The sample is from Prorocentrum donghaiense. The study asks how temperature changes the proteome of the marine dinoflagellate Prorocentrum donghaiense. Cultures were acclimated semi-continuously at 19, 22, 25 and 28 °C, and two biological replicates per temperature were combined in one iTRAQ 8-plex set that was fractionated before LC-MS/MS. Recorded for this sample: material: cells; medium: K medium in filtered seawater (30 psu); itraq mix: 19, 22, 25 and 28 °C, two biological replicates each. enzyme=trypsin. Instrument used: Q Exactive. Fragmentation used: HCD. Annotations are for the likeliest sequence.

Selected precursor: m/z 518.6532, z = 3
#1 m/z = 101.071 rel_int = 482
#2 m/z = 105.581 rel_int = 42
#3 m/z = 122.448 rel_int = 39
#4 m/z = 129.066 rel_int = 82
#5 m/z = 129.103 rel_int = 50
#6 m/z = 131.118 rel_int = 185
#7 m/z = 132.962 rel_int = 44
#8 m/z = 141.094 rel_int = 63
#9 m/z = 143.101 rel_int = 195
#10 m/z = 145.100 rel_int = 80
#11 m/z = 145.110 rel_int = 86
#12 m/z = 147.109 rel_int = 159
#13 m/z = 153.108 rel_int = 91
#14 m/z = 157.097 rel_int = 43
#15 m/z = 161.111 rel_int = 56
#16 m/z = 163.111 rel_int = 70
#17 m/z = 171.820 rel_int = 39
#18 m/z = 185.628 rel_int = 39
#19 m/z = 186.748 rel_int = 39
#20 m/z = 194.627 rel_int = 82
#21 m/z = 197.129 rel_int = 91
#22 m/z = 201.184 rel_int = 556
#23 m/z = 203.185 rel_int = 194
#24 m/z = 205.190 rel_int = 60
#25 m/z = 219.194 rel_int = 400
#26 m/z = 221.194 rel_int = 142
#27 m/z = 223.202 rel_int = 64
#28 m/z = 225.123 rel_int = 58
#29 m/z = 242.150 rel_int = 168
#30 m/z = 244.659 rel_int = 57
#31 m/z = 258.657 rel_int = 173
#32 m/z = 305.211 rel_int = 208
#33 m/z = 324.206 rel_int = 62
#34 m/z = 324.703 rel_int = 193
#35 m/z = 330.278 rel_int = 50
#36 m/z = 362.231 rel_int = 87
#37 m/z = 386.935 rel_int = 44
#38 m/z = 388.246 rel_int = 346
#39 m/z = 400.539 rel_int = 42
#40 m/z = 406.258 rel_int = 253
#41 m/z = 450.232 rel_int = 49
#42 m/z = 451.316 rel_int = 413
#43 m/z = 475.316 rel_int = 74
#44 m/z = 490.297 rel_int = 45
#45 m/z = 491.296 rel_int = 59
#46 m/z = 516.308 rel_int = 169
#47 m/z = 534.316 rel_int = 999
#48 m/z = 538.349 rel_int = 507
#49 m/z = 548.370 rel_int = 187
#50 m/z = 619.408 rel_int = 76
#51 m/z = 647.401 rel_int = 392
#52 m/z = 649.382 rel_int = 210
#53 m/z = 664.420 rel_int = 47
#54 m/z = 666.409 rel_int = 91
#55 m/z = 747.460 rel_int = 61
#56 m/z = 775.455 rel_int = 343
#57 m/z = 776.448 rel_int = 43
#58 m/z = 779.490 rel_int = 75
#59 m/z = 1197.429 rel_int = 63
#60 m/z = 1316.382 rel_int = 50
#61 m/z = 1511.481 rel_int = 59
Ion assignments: 451.316 -> y1, 538.349 -> y2, 666.409 -> y3, 779.490 -> y4, 406.258 -> b1, 534.316 -> b2, 647.401 -> b3, 775.455 -> b4, 649.382 -> y3-NH3, 324.703 -> y3-H2O^2, 516.308 -> b2-H2O, 619.408 -> a3, 747.460 -> a4, 242.150 -> internal QL, 101.071 -> immonium Q, 305.211 -> tag ion
Match: [+304.2054]-TQLQLQSK[+304.2054]
Certainty: high
Modified residues: an iTRAQ 8-plex tag on the N-terminus and an iTRAQ 8-plex tag on K8 | Formula: C54[13C]14H120N18[15N]2O20 | Explained intensity: 50% | Observed mass: 1552.938 Da | Order taken from the database: none